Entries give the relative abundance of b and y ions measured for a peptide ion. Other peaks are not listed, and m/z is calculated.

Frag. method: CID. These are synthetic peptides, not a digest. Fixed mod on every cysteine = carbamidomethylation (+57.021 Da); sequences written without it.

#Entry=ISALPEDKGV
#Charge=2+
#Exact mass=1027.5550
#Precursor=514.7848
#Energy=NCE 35
|| m/z || 相対強度 % || 帰属 ||
|| 201.123 || 5 || b2 ||
|| 272.160 || 19 || b3 ||
|| 322.666 || 2 || y6²⁺ ||
|| 385.245 || 34 || b4 ||
|| 414.727 || 2 || y8²⁺ ||
|| 418.230 || 1 || y4 ||
|| 458.243 || 5 || y9²⁺ ||
|| 482.297 || 2 || b5 ||
|| 644.325 || 100 || y6 ||
|| 757.409 || 9 || y7 ||
|| 828.446 || 18 || y8 ||
|| 915.478 || 4 || y9 ||
//

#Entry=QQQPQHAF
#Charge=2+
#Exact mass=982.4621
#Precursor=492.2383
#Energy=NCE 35
|| m/z || 相対強度 % || 帰属 ||
|| 166.086 || 3 || y1 ||
|| 237.123 || 5 || y2 ||
|| 257.124 || 10 || b2 ||
|| 364.180 || 9 || y6²⁺ ||
|| 374.182 || 6 || y3 ||
|| 385.183 || 6 || b3 ||
|| 409.699 || 24 || b7²⁺ ||
|| 428.209 || 3 || y7²⁺ ||
|| 482.236 || 2 || b4 ||
|| 502.241 || 1 || y4 ||
|| 599.294 || 100 || y5 ||
|| 610.294 || 2 || b5 ||
|| 727.352 || 3 || y6 ||
|| 855.411 || 2 || y7 ||
//

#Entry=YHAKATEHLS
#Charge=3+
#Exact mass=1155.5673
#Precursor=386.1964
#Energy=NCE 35
|| m/z || 相対強度 % || 帰属 ||
|| 219.134 || 6 || y2 ||
|| 250.634 || 2 || b4²⁺ ||
|| 286.153 || 3 || b5²⁺ ||
|| 293.645 || 1 || y5²⁺ ||
|| 301.130 || 27 || b2 ||
|| 329.164 || 2 || y6²⁺ ||
|| 336.677 || 2 || b6²⁺ ||
|| 356.193 || 2 || y3 ||
|| 372.167 || 9 || b3 ||
|| 428.730 || 38 || y8²⁺ ||
|| 469.728 || 100 || b8²⁺ ||
|| 485.235 || 3 || y4 ||
|| 497.259 || 32 || y9²⁺ ||
|| 500.262 || 4 || b4 ||
|| 526.270 || 21 || b9²⁺ ||
|| 586.283 || 3 || y5 ||
|| 657.320 || 4 || y6 ||
//

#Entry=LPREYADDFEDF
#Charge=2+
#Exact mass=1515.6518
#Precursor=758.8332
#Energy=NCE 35
|| m/z || 相対強度 % || 帰属 ||
|| 281.113 || 14 || y2 ||
|| 365.698 || 2 || b6²⁺ ||
|| 367.245 || 4 || b3 ||
|| 410.156 || 6 || y3 ||
|| 480.725 || 5 || b8²⁺ ||
|| 496.288 || 9 || b4 ||
|| 554.259 || 12 || b9²⁺ ||
|| 557.224 || 10 || y4 ||
|| 618.780 || 34 || b10²⁺ ||
|| 653.765 || 5 || y10²⁺ ||
|| 659.351 || 17 || b5 ||
|| 672.251 || 7 || y5 ||
|| 676.294 || 100 || b11²⁺ ||
|| 702.291 || 16 || y11²⁺ ||
|| 730.388 || 50 || b6 ||
|| 787.278 || 4 || y6 ||
|| 845.415 || 25 || b7 ||
|| 858.315 || 6 || y7 ||
|| 960.442 || 33 || b8 ||
|| 1021.379 || 2 || y8 ||
|| 1107.510 || 30 || b9 ||
|| 1150.421 || 3 || y9 ||
|| 1236.553 || 39 || b10 ||
|| 1306.522 || 2 || y10 ||
|| 1351.580 || 6 || b11 ||
//

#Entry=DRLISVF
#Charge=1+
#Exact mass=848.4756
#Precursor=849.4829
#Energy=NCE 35
|| m/z || 相対強度 % || 帰属 ||
|| 272.135 || 3 || b2 ||
|| 385.219 || 2 || b3 ||
|| 498.303 || 4 || b4 ||
|| 585.336 || 9 || b5 ||
|| 684.404 || 26 || b6 ||
|| 734.456 || 100 || y6 ||
//

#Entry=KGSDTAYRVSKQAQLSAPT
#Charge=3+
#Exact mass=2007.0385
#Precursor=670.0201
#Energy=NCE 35
|| m/z || 相対強度 % || 帰属 ||
|| 217.118 || 17 || y2 ||
|| 388.183 || 2 || b4 ||
|| 597.317 || 5 || b11²⁺ ||
|| 760.894 || 7 || b14²⁺ ||
|| 810.939 || 5 || y15²⁺ ||
|| 817.436 || 17 || b15²⁺ ||
|| 860.952 || 24 || b16²⁺ ||
|| 868.452 || 5 || y16²⁺ ||
|| 879.432 || 7 || b8 ||
|| 896.471 || 100 || b17²⁺ ||
//

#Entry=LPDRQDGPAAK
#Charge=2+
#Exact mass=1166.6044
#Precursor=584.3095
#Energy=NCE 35
|| m/z || 相対強度 % || 帰属 ||
|| 218.150 || 9 || y2 ||
|| 326.171 || 3 || b3 ||
|| 386.240 || 4 || y4 ||
|| 421.728 || 26 || y8²⁺ ||
|| 440.220 || 4 || b8²⁺ ||
|| 443.261 || 84 || y5 ||
|| 475.738 || 5 || b9²⁺ ||
|| 479.241 || 17 || y9²⁺ ||
|| 482.272 || 4 || b4 ||
|| 511.257 || 5 || b10²⁺ ||
|| 527.767 || 32 || y10²⁺ ||
|| 558.288 || 6 || y6 ||
|| 610.331 || 1 || b5 ||
|| 686.347 || 2 || y7 ||
|| 725.358 || 100 || b6 ||
|| 782.379 || 6 || b7 ||
|| 842.448 || 4 || y8 ||
|| 950.469 || 16 || b9 ||
|| 957.475 || 2 || y9 ||
|| 1021.506 || 22 || b10 ||
//

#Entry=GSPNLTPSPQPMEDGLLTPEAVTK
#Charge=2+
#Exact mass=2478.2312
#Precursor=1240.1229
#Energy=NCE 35
|| m/z || 相対強度 % || 帰属 ||
|| 418.266 || 5 || y4 ||
|| 469.241 || 5 || b5 ||
|| 547.309 || 5 || y5 ||
|| 570.288 || 22 || b6 ||
|| 644.361 || 65 || y6 ||
|| 667.341 || 3 || b7 ||
|| 702.358 || 3 || y13²⁺ ||
|| 745.409 || 35 || y7 ||
|| 754.373 || 6 || b8 ||
|| 814.914 || 3 || y15²⁺ ||
|| 858.493 || 14 || y8 ||
|| 863.440 || 25 || y16²⁺ ||
|| 906.956 || 3 || y17²⁺ ||
|| 955.482 || 100 || y18²⁺ ||
|| 979.484 || 8 || b10 ||
|| 1028.599 || 34 || y10 ||
|| 1062.548 || 8 || y20²⁺ ||
|| 1143.626 || 8 || y11 ||
|| 1168.096 || 8 || y22²⁺ ||
|| 1207.578 || 5 || b12 ||
|| 1211.612 || 2 || y23²⁺ ||
|| 1272.668 || 5 || y12 ||
|| 1336.620 || 5 || b13 ||
|| 1403.709 || 2 || y13 ||
|| 1451.647 || 12 || b14 ||
|| 1500.761 || 28 || y14 ||
|| 1508.669 || 2 || b15 ||
|| 1621.753 || 3 || b16 ||
|| 1725.873 || 15 || y16 ||
|| 1734.837 || 6 || b17 ||
|| 1812.905 || 2 || y17 ||
|| 1835.884 || 12 || b18 ||
|| 1909.958 || 35 || y18 ||
//